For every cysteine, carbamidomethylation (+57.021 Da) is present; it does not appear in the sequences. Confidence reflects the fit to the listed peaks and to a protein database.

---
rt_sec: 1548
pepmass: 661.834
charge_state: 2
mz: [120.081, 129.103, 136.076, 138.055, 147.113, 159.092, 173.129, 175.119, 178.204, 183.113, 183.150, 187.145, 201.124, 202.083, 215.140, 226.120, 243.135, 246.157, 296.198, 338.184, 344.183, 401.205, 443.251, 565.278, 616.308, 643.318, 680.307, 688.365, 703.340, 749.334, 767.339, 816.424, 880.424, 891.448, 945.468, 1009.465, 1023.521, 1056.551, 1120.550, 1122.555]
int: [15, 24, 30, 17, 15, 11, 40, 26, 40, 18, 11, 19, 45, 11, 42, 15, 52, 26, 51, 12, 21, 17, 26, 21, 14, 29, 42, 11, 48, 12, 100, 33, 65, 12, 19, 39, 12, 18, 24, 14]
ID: VTLELSN(+0.98)GSM(+15.99)VR (confident)
Calculated monoisotopic mass: 1321.6548 Da
Cleavages seen: 7 of 11
Measured neutral mass: 1321.653 Da
Peak identities:
* 767.339 = y7
* 880.424 = y8
* 243.135 = LE internal
* 296.198 = b3-H2O
* 703.340 = y7-CH4SO
* 201.124 = b2
* 215.140 = TL internal
* 680.307 = y6
* 173.129 = a2
* 1009.465 = y9
* 816.424 = y8-CH4SO
* 175.119 = y1
* 443.251 = b4
* 565.278 = y5
* 344.183 = TLE internal
* 945.468 = y9-CH4SO
* 187.145 = TL-CO internal
* 183.113 = b2-H2O
* 1122.555 = y10
* 616.308 = y6-CH4SO
* 749.334 = y7-H2O

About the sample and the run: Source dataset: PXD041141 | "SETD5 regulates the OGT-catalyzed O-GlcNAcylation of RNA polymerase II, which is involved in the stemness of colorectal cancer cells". Source organism: Homo sapiens. Conditions of this sample: material: cells; genotype: overexpression of Flag-tagged SETD5 and OGT; treatment: Thiamet-G (OGA inhibitor); extract: anti-FLAG immunoprecipitation, SETD5 gel band in-gel tryptic digest. Digestion: trypsin. Which instrument and fragmentation? Orbitrap Fusion Lumos and HCD.